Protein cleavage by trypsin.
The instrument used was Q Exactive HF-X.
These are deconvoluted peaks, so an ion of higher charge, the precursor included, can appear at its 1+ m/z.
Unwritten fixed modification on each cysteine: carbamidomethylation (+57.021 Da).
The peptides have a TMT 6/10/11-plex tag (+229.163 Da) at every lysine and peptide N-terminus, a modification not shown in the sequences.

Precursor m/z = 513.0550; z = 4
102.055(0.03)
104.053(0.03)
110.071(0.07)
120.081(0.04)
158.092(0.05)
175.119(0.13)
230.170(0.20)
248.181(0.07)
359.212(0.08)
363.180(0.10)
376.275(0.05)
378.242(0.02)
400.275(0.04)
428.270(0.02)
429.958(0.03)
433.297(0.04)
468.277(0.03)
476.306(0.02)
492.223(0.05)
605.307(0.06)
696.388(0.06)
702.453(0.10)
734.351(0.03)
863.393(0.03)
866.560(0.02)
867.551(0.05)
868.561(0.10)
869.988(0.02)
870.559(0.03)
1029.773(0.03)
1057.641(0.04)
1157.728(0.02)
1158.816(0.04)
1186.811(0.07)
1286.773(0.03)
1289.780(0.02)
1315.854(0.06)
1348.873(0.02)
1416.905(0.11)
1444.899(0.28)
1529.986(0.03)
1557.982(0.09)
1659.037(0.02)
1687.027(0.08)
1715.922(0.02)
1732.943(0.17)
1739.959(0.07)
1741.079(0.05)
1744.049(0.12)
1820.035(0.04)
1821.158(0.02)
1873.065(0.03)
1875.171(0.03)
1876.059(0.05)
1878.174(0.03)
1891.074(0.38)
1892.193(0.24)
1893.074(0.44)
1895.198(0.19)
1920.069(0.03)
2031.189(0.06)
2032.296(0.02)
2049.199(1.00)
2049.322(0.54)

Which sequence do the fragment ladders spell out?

The precursor m/z of 513.0550 at charge 4+ translates to a neutral mass of 2048.191 Da.

From the C-terminus, the y series, with water plus one proton (19.018) as its origin:
y1 175.119: +156.101 = R
y3 363.180: +188.061 = a gap that fits G + M, or S + T (order open)
y4 492.223: +129.043 = E
y5 605.307: +113.084 = L/I
y6 734.351: +129.044 = E
y7 863.393: +129.042 = E
Step from the final y ion to the whole peptide (MH+): 1185.81 = unidentified residues

Series: b; read from: N-terminus; start: a proton (1.007):
b ion 1186.811: +1185.804 = unidentified residues
b ion 1315.854: +129.043 = E
b ion 1444.899: +129.045 = E
b ion 1557.982: +113.083 = L/I
b ion 1687.027: +129.045 = E
b ion 1744.049: +57.022 = G
Last b ion to MH+ minus water: 287.14 = a gap that fits M + R, or T + W (order open)

Between the cleavages of b 1744.049 and y 175.119, by the precursor mass: 131.04 = M

Together the steps give {1185.804}EELEGMR, with each open stretch written as its mass. Any L could be I.

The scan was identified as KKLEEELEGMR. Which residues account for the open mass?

- (tmt)-K(tmt)K(tmt)LE: calculated 1185.805, observed 1185.804
Peptide mass: 2048.191 Da (calculated).

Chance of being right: 0.99
Fragment ions:
2049.199	prec
1444.899	b6
230.170	tag ion
175.119	y1
1744.049	b9
1416.905	a6
363.180	y3
1557.982	b7
1687.027	b8
1186.811	b4
1315.854	b5
605.307	y5
158.092	y1-NH3
492.223	y4
1158.816	a4
104.053	imm(M)
1029.773	a3
863.393	y7
734.351	y6
1529.986	a7
102.055	imm(E)
1659.037	a8